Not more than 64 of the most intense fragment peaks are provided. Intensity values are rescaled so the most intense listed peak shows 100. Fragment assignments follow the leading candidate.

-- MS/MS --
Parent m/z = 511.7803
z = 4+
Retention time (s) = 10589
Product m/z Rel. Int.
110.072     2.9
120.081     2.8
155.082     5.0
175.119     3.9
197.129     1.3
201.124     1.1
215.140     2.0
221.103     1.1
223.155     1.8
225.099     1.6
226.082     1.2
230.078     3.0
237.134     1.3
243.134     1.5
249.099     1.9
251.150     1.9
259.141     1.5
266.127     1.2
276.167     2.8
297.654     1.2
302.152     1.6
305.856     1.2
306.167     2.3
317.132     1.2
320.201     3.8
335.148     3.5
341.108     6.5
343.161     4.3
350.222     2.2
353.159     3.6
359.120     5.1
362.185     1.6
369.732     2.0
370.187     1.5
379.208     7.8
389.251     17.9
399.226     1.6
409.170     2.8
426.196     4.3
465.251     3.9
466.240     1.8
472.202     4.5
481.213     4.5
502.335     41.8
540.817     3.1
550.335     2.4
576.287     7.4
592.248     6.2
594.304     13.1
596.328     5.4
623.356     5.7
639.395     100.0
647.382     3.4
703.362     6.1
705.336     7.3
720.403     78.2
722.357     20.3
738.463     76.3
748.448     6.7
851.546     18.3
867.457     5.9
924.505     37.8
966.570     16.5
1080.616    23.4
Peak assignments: y5+ at 639.40, y6+ at 738.46, y4+ at 502.34, y9+ at 1080.62, b6+ at 722.36, y7+ at 851.55, y3+ at 389.25, y8+ at 966.57, b5+ at 594.30, b3+ at 379.21, b5-H2O+ at 576.29, b6-NH3+ at 705.34, int END-H2O at 341.11, b12++ at 703.36, y10-H2O++ at 596.33, int END at 359.12, int LEND at 472.20, int QHSQ at 481.21, int NDI at 343.16, y1+ at 175.12, y5++ at 320.20, int QHS at 353.16, int QHS-H2O at 335.15, y9++ at 540.82, int ND at 230.08, imm. H at 110.07, y2+ at 276.17, int IVH at 350.22, y6++ at 369.73, int IT at 215.14, int HI at 251.15, int HI-CO at 223.16, b4+ at 466.24, int HS at 225.10, b3-NH3+ at 362.19, y2-NH3+ at 259.14, int LE at 243.13, int IT-H2O at 197.13, int VH at 237.13, b5++ at 297.65, int QH at 266.13
Proposed peptide: LQHSQQLENDIVHIITR - 99%
Formula: C88H146N28O28 | Mass error: +2.9 ppm | Explained intensity: 71% | Bonds covered: 13 of 16 | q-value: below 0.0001 | Source protein: Putative transport protein Sec24 (BN1205_027670, B9PS36) | Position in protein: 582-598 | Neutral mass: 2043.092 Da

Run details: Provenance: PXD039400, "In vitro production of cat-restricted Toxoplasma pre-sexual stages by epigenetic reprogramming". The study's record names Homo sapiens and Toxoplasma gondii RH. Experimental condition: strain: RH AP2XII-1 mAID / AP2XI-2 mAID; material: infected human foreskin fibroblast cells; genotype: AP2XII-1 and AP2XI-2 conditional double knockdown (auxin-inducible degron); treatment: indole-3-acetic acid (AP2 depletion); time: 48 h; medium: DMEM with 10% fetal bovine serum. The protein sample was treated with trypsin for digestion. The data come from Q Exactive HF.